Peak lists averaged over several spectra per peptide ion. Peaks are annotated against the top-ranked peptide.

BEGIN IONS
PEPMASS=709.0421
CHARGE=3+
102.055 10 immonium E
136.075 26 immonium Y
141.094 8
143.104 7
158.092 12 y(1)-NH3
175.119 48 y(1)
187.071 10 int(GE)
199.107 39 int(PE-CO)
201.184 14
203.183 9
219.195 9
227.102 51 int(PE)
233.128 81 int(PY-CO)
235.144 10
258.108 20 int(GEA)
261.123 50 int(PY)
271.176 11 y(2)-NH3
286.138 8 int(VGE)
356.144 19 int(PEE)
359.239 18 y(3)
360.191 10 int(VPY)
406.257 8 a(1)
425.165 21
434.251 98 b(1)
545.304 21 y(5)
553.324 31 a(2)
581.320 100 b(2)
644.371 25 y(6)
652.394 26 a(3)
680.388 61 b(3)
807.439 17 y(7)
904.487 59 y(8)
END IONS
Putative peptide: (+304.21)-EFVPEESVPYVGEALR [very high]
Modifications: an iTRAQ 8-plex tag on the N-terminus | Chemical formula: C90[13C]7H149N22[15N]O30 | Monoisotopic mass: 2124.1046 Da | Intensity explained: 92% | Backbone bonds with an ion: 9 of 15 | Protein match: Uroporphyrinogen decarboxylase 2, chloroplastic (HEME2, O22886) | Species: Arabidopsis thaliana

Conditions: Sample: Arabidopsis thaliana. Fragmentation technique: HCD.